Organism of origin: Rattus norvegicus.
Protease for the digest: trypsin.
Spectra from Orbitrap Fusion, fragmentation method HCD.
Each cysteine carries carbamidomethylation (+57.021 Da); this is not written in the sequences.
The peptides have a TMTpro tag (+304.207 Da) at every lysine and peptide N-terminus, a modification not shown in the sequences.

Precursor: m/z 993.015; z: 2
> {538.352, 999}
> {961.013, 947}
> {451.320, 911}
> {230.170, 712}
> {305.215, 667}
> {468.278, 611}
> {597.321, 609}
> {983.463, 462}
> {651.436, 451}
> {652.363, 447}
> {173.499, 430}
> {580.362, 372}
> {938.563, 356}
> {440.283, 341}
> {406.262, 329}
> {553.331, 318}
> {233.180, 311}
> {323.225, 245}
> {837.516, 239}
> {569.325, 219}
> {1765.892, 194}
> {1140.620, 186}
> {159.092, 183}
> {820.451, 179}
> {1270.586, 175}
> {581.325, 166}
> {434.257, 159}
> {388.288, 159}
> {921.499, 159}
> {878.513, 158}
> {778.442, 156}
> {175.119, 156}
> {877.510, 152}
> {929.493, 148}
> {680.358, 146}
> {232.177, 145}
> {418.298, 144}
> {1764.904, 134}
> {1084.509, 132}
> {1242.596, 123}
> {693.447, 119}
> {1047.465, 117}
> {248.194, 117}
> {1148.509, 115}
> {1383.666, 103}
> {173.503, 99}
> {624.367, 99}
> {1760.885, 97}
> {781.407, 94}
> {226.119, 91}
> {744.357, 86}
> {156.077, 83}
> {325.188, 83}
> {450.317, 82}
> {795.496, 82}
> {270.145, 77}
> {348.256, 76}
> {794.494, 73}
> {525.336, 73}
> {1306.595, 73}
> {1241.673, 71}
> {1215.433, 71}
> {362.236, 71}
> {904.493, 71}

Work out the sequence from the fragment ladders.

Taking the precursor at m/z 993.015 with its charge of 2+, we get a neutral mass of 1984.015 Da.

The y series is read from the C-terminus and starts from water plus a proton (19.018):
y1 451.320: +432.302 = K(+304.21)
y2 538.352: +87.032 = S
y3 651.436: +113.084 = L/I
y4 837.516: +186.080 = W
y5 938.563: +101.047 = T
y7 1140.620: +202.057 = tentatively D + S, order unknown
y8 1241.673: +101.053 = T
Whole peptide (MH+) minus the last y ion: 743.35 = a gap, not read here

With a proton (1.007) as the starting point, the b ladder from the N-terminus reads:
b1 468.278: +467.271 = Y with the terminal +304.21
b2 597.321: +129.043 = E
b3 744.357: +147.036 = M(+15.99)
b ion 1047.465: +303.108 = a gap, not read here
b ion 1148.509: +101.044 = T

Combined: YEM[Oxidation]T[202.057]TWLSK. These steps give only the mass of each gap. L stands for leucine or isoleucine, which have the same mass.

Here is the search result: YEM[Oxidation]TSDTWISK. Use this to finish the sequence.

202.057 = SD (calculated 202.059)
The whole peptide comes to 1984.011 Da, against 1984.015 measured.

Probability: 99%
Fragment annotation:
- 159.092: imm W
- 305.215: intact tag
- 440.283: a1
- 451.320: y1
- 468.278: b1
- 538.352: y2
- 569.325: a2
- 597.321: b2
- 651.436: y3
- 680.358: b3-CH4SO
- 744.357: b3
- 781.407: b4-CH4SO
- 837.516: y4
- 938.563: y5
- 961.013: precursor-CH4SO(2+)
- 983.463: b6-CH4SO
- 1047.465: b6
- 1084.509: b7-CH4SO
- 1140.620: y7
- 1148.509: b7
- 1241.673: y8
- 1270.586: b8-CH4SO
- 1383.666: b9-CH4SO